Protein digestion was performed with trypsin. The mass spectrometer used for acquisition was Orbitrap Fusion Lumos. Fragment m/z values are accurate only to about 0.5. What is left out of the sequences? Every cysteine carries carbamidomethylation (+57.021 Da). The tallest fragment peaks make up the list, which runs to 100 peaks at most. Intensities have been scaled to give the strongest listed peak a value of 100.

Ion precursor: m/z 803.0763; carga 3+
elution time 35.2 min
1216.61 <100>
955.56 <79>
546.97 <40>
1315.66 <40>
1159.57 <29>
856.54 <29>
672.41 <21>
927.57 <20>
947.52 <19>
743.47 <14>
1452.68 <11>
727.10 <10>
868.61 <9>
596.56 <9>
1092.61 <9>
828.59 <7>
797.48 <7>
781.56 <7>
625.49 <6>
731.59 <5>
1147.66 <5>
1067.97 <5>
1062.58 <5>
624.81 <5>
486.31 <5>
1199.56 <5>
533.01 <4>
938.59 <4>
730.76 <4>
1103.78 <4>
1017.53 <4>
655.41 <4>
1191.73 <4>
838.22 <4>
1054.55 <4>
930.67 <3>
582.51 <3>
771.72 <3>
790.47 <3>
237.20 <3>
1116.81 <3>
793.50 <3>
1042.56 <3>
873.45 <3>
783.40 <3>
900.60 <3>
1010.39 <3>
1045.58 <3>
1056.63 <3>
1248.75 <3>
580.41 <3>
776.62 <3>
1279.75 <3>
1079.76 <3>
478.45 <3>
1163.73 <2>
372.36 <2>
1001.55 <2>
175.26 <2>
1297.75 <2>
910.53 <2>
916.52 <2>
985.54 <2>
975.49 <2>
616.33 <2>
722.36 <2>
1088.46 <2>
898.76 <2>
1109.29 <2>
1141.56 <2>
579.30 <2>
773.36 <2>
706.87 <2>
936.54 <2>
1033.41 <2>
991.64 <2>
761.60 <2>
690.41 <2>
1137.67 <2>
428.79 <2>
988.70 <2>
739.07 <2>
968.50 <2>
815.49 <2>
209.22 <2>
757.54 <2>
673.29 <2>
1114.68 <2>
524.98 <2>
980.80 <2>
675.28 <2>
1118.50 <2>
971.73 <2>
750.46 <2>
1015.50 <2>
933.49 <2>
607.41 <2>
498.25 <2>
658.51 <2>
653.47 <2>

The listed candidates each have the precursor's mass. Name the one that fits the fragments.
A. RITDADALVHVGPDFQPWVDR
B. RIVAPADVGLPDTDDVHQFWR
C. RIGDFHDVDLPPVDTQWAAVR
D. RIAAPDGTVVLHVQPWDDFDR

Final answer: A, RITDADALVHVGPDFQPWVDR. The counts of b and y ions that match are 30 for A, 6 for B, 6 for C and 7 for D.

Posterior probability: 0.99
Assignments: y10 (1216.61), b9 (955.56), b10 2+ (546.97), y11 (1315.66), y9 (1159.57), b8 (856.54), y5 or b6 (672.41), a9 (927.57), y7 (947.52), b7 (743.47), y12 (1452.68), y12 2+ (727.10), y15 2+ or b16 2+ (868.61), b11 2+ (596.56), b10 (1092.61), y8 (1062.58), b4 (486.31), y10-NH3 (1199.56), b9-NH3 (938.59), b11 (1191.73), y6-NH3 (783.40), b12 (1248.75), y9 2+ (580.41), y13 2+ (776.62), y1 (175.26), y9-H2O (1141.56)